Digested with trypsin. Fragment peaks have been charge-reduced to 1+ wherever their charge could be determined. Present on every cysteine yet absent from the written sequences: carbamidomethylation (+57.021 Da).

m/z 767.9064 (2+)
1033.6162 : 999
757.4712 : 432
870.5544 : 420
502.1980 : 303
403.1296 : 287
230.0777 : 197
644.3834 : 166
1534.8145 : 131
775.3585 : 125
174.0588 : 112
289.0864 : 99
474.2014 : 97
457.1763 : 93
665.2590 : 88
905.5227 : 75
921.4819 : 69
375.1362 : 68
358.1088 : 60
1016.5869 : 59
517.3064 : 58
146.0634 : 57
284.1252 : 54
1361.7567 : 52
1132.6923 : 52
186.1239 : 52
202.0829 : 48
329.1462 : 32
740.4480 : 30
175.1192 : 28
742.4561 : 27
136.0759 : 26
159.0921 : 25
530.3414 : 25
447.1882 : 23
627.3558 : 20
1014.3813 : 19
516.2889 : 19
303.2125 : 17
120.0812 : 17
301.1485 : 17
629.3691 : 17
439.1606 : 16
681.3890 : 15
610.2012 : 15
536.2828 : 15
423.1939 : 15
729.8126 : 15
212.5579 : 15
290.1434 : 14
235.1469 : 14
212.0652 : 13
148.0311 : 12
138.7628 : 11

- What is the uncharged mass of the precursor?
  The expression (m/z − 1.00728) × 2 evaluates to 1533.798 Da.

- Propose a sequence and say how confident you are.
  * (+42.01)-MDNVYILNNLRK	high, 99%

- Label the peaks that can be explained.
  - 1033.6162: y8
- 757.4712: y6
- 870.5544: y7
- 502.1980: b4
- 403.1296: b3
- 230.0777: DN internal
- 644.3834: y5
- 1534.8145: p
- 174.0588: b1
- 289.0864: b2
- 474.2014: a4
- 665.2590: b5
- 375.1362: a3
- 1016.5869: y8-NH3
- 517.3064: y8^2+
- 146.0634: a1
- 1361.7567: y11
- 1132.6923: y9
- 202.0829: DN-CO internal
- 329.1462: DNV internal
- 740.4480: y6-NH3
- 136.0759: imm(Y)
- 530.3414: y4
- 627.3558: y5-NH3
- 303.2125: y2
- 681.3890: y11^2+

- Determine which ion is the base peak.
  Identity of m/z 1033.6162: y8 - the last 8 residues (YILNNLRK), charge 1+.

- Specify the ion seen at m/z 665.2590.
  At m/z 665.2590: b5, corresponding to the first 5 residues (MDNVY), charge 1+.

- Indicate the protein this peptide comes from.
  ATP-binding cassette subfamily G member 4 isoform X2 (LOC118264971, A0A9R0CYE7, Spodoptera frugiperda), residues 1 to 12 (not unique: other genes encoding it, 1).

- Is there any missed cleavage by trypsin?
  1 left uncut: after R11.